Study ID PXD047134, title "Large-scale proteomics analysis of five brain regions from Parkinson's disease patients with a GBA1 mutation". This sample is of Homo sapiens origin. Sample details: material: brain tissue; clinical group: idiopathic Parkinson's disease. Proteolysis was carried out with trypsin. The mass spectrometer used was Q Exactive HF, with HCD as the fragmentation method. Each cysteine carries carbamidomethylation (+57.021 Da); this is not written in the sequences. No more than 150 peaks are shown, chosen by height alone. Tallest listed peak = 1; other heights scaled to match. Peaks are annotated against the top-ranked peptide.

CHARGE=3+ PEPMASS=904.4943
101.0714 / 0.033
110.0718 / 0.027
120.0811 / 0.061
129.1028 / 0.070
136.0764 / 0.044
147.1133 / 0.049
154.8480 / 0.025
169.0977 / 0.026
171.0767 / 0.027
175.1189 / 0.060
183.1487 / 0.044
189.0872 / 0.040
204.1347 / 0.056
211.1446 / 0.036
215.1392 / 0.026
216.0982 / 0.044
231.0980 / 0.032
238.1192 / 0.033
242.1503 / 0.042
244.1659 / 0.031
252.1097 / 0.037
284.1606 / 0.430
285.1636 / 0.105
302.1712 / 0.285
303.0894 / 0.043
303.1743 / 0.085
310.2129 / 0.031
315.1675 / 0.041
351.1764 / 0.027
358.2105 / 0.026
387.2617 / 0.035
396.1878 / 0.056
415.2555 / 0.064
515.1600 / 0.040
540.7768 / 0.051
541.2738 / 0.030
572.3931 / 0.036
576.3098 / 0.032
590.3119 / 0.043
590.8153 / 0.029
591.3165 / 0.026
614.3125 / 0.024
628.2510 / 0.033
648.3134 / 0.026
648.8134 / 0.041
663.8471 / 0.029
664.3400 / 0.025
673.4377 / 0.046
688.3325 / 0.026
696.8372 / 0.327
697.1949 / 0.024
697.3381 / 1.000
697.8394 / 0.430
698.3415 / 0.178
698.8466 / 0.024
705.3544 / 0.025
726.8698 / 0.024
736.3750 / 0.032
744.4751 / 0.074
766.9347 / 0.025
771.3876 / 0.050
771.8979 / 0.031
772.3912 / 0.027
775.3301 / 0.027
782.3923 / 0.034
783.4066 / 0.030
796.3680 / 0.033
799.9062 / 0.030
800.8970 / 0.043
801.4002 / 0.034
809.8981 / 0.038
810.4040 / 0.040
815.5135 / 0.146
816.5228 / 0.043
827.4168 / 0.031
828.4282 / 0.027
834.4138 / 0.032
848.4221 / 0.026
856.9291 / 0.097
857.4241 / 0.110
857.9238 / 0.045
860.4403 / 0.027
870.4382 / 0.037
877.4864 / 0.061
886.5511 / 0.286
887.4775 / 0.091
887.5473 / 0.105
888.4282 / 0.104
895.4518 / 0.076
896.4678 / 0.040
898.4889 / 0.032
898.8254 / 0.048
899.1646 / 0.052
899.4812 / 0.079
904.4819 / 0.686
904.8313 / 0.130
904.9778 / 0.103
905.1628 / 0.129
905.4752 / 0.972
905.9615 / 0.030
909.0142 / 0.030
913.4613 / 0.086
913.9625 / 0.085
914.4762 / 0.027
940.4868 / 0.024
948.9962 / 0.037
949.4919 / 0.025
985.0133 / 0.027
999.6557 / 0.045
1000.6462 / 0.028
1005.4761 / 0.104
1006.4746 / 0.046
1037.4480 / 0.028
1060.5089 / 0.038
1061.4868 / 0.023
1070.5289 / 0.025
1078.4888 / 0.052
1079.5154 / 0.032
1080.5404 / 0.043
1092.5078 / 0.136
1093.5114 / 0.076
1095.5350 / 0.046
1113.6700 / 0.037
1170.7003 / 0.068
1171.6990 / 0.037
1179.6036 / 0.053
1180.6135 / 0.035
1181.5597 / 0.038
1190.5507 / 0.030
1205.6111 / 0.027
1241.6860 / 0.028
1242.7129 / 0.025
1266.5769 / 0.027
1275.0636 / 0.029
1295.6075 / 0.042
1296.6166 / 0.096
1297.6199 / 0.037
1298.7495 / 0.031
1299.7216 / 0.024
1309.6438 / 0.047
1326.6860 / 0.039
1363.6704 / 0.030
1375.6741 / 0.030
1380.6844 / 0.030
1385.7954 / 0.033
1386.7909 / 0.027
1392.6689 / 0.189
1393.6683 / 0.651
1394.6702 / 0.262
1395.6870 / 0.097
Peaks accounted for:
175.1189 y1
572.3931 y5
673.4377 y6
744.4751 y7
815.5135 y8
886.5511 y9
1113.6700 y11
1170.7003 y12
1298.7495 y14
1385.7954 y15
766.9347 y16^2+
909.0142 y20^2+
1241.6860 y26^2+
782.3923 b7
895.4518 b8
1080.5404 b11
540.7768 b11^2+
1179.6036 b12
590.3119 b12^2+
1326.6860 b13
663.8471 b13^2+
771.3876 b16^2+
799.9062 b17^2+
856.9291 b18^2+
913.4613 b19^2+
948.9962 b20^2+
1070.5289 b23^2+
1309.6438 b13-17
726.8698 b15-18^2+
848.4221 b18-17^2+
940.4868 b20-17^2+
898.4889 precursor-18^3+
216.0982 internal SGA
315.1675 internal AAAT
101.0714 imm(Q)
110.0718 imm(H)
120.0811 imm(F)
541.2738 b11^2+ 13C
590.8153 b12^2+ 13C
591.3165 b12^2+ 13C2
816.5228 y8 13C
857.4241 b18^2+ 13C
857.9238 b18^2+ 13C2
887.5473 y9 13C
898.8254 precursor-18^3+ 13C
899.1646 precursor-18^3+ 13C2
913.9625 b19^2+ 13C
949.4919 b20^2+ 13C
1171.6990 y12 13C
1180.6135 b12 13C
1386.7909 y15 13C
Assignment: TKEQASHLGGAVFSGAGNIAAATGLVKR
P(correct): 99%
Lower-ranked matches: none close
Formula: C117H195N37O37
Monoisotopic mass: 2710.4515 Da
Precursor error: +3.5 ppm
Matched intensity: 22%
Bond coverage: 16 of 27
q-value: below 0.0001
Protein: Beta-synuclein (SNCB, Q16143)
Position in protein: 59-86
Organism: Homo sapiens
Measured neutral mass: 2710.461 Da
Order not shown by the fragments: T1-K2, E3-H7, G9-A11, G15-A16, G24-K27